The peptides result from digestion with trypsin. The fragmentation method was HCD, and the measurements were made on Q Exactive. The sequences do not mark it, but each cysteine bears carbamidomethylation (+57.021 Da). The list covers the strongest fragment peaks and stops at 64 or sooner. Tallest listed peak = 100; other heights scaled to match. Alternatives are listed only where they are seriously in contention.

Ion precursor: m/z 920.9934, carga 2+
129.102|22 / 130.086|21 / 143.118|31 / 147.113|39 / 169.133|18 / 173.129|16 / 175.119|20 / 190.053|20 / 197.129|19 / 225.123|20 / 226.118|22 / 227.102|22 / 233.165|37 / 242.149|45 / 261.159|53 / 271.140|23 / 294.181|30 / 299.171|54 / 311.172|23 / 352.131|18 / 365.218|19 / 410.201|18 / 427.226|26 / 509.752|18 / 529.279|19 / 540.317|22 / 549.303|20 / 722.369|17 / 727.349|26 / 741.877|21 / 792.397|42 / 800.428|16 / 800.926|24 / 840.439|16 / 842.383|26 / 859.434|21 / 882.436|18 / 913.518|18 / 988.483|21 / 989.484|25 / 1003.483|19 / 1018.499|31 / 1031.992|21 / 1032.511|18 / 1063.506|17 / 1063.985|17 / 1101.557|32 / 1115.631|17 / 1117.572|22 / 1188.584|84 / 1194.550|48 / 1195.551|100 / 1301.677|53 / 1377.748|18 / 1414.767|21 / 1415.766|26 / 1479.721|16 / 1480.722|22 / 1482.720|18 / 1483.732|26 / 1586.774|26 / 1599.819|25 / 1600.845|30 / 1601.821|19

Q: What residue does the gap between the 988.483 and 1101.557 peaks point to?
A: gap=113.074; residue=leucine or isoleucine (L/I); residue mass=113.084

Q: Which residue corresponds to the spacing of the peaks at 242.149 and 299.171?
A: The two peaks differ by 57.022; this matches glycine (G), residue mass 57.021.

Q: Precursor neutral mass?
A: The calculation (m/z − 1.00728) × 2 returns 1839.972 Da.

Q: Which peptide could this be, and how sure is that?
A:
1. LQGQLLSIEHEVEAFK, probability 0.99

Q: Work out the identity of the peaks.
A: y10 (1188.584), b3 (299.171), y11 (1301.677), b2 (242.149), y1 (147.113), y9 (1101.557), y2 (294.181), b4 (427.226), y12 iso1 (1415.766), y8 iso1 (989.484), y14 (1599.819), y14++ iso1 (800.926), b5 (540.317), y1-H2O (129.102), y7 (859.434), y12 (1414.767), y8 (988.483), y1-NH3 (130.086), b2-NH3 (225.123), y3 (365.218), b4-NH3 (410.201), y6 (722.369), y14++ (800.428)

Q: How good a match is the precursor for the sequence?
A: The theoretical value, m/z 920.9938, yields a relative error of -0.4 ppm.

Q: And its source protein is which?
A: Dynamin-3 (Dnm3, Q8BZ98), residues 300 to 315.